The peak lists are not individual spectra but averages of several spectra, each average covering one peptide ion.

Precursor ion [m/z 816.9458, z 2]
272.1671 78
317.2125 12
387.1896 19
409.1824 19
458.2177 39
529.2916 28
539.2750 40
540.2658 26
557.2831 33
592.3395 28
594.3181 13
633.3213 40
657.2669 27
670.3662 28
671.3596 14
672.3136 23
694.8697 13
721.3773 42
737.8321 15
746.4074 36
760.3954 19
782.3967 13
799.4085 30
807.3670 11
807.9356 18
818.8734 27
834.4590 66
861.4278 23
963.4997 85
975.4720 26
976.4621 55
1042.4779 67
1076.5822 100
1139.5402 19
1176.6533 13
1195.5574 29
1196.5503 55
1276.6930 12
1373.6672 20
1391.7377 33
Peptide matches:
1) LQDTVLELEFQGIK	99%
Mods: none; Theoretical neutral mass: 1631.8770 Da; Share of listed intensity explained: 47%
Peak annotations: 1076.5822 is y9, 963.4997 is y8, 834.4590 is y7, 721.3773 is y6, 539.2750 is b5-H2O, 458.2177 is b4, 557.2831 is b5, 799.4085 is b7, 529.2916 is a5, 592.3395 is y5, 670.3662 is b6, 1373.6672 is b12, 760.3954 is y13++, 807.9356 is precursor-H2O++, 671.3596 is b6 isotope, 317.2125 is y3, 1276.6930 is y11

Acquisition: Organism of origin: Zea mays. MS2 fragmentation method: CID.